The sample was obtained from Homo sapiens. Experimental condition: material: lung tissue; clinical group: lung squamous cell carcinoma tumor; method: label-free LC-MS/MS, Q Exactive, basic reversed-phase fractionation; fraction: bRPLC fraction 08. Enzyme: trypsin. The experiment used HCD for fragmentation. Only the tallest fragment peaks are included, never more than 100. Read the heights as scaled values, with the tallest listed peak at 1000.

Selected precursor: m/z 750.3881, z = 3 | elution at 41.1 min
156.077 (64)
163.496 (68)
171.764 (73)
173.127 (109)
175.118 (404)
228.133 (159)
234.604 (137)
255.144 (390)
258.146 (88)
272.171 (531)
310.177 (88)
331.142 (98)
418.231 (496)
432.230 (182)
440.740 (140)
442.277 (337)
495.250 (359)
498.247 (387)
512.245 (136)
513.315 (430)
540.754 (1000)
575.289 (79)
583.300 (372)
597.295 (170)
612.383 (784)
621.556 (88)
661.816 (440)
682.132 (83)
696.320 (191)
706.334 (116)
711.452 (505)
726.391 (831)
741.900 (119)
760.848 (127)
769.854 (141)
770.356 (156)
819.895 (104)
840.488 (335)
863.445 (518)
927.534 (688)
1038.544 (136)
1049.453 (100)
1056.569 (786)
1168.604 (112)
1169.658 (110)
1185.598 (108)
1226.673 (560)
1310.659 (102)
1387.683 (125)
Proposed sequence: (carb)-ILRGQDHC(cam)GIESEVVAGIPR
Match confidence: almost certain, 99%
PTMs: carbamylation on the N-terminus and carbamidomethylation on C8
Chemical formula: C94H157N31O31S
Error: +1.9 ppm
Share of listed intensity explained: 74%
Cleavages seen: 14 of 19
Source protein: Cathepsin B (CTSB, P07858)
Protein positions: 312-331
Protein's organism: Homo sapiens
Neutral mass: 2248.142 Da
Order not fixed by the main ion series: I1-Q5, G17-I18
Fragment matches: {"y1": 175.118, "VAG internal": 228.133, "y2-17": 255.144, "y2": 272.171, "C(cam)GI internal": 331.142, "b7^2+": 432.230, "y4": 442.277, "b8^2+": 512.245, "y5": 513.315, "b9^2+": 540.754, "b10^2+": 597.295, "y6": 612.383, "b11^2+": 661.816, "b12-18^2+": 696.320, "y7": 711.452, "b6": 726.391, "b13-18^2+": 760.848, "b13^2+": 769.854, "b13^2+ 13C": 770.356, "y15^2+": 819.895, "y8": 840.488, "b7": 863.445, "y9": 927.534, "y10": 1056.569, "y11": 1169.658, "y12": 1226.673}